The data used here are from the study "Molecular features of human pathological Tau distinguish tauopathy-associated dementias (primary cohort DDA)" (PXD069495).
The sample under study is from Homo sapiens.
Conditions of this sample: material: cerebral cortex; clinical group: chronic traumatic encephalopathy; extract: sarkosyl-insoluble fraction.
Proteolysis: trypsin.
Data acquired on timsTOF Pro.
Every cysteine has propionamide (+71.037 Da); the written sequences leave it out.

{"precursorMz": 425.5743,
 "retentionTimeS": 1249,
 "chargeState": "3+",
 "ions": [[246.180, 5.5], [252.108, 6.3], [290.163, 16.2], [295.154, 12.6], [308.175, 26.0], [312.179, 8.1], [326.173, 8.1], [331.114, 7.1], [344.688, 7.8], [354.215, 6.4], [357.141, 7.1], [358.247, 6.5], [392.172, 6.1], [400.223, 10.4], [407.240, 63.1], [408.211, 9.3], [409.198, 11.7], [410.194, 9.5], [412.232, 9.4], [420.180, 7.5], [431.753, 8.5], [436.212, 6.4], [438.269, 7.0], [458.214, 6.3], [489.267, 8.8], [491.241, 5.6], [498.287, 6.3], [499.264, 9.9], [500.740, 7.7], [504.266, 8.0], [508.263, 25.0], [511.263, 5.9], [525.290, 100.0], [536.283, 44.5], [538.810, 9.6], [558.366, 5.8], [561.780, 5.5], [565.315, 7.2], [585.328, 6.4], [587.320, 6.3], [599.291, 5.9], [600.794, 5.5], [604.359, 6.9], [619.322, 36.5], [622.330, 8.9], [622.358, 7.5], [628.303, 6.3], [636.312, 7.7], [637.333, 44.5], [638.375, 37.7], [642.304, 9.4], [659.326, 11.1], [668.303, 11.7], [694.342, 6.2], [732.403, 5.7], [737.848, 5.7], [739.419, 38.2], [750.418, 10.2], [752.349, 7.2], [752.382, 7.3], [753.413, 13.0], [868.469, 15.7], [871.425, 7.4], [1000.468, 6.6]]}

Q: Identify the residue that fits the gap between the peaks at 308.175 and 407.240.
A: The residue matching the gap of 99.065 is valine (V), residue mass 99.068.

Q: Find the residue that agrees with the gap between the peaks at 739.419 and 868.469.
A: The gap equals 129.050 and corresponds to glutamate (E), which has a residue mass of 129.043.

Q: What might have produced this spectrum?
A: HAVVETLVNHR, 0.99

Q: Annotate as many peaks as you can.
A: y4 at 525.290, b4 at 407.240, b5 at 536.283, b6 at 637.333, y6 at 739.419, y5 at 638.375, b6-18 at 619.322, b3 at 308.175, y4-17 at 508.263, b3-18 at 290.163, y7 at 868.469, y2-17 at 295.154, y3-17 at 409.198, b7 at 750.418, y3-18 at 408.211, y2 at 312.179, internal NH at 252.108, b7-18 at 732.403

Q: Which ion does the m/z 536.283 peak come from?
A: At m/z 536.283: b5, corresponding to the first 5 residues (HAVVE), charge 1+.

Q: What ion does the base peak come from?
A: m/z 525.290 represents y4, namely the last 4 residues (VNHR), charge 1+.

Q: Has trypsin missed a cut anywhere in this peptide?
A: Zero missed sites.

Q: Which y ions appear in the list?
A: y2, y4, y5, y6 and y7.